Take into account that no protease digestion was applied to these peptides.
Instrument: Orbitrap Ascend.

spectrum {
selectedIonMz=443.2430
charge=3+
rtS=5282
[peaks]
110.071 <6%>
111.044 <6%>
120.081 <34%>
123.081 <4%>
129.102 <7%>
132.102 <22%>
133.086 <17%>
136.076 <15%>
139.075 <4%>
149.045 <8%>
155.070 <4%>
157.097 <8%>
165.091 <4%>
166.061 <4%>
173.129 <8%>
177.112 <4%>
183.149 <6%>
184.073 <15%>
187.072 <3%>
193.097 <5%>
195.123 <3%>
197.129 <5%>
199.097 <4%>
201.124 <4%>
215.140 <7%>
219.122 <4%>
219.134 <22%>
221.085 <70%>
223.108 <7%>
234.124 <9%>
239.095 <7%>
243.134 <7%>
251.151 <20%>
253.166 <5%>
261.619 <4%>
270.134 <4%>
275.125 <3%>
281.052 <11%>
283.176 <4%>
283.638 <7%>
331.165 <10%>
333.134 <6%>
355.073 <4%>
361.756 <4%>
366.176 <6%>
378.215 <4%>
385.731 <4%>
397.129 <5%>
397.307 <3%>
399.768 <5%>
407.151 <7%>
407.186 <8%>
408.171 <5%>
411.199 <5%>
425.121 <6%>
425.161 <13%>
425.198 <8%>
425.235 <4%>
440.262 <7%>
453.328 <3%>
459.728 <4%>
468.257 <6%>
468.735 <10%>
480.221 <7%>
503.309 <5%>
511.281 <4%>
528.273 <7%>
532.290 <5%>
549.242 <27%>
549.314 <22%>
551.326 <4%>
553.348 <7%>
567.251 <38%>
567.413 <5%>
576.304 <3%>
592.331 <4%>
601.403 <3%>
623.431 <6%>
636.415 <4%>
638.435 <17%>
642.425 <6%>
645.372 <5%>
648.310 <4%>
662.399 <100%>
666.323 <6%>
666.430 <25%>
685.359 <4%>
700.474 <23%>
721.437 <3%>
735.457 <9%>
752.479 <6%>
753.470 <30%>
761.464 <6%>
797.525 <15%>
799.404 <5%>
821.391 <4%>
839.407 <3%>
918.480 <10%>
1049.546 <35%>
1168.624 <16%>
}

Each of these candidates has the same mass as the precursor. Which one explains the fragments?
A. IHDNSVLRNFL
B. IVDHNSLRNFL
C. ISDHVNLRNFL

Selected: A, IHDNSVLRNFL. Matched b and y ion counts: 11 for A, 6 for B and 7 for C.

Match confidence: high
Explained peaks: 110.071 is imm(H), 120.081 is imm(F), 132.102 is y1, 251.151 is b2, 275.125 is b5-H2O 2+, 366.176 is b3, 468.257 is b8 2+, 480.221 is b4, 532.290 is y4-NH3, 549.242 is b5-H2O, 549.314 is y4, 567.251 is b5, 645.372 is y5-NH3, 648.310 is b6-H2O, 662.399 is y5, 666.323 is b6, 761.464 is y6, 918.480 is b8-NH3, 1049.546 is b9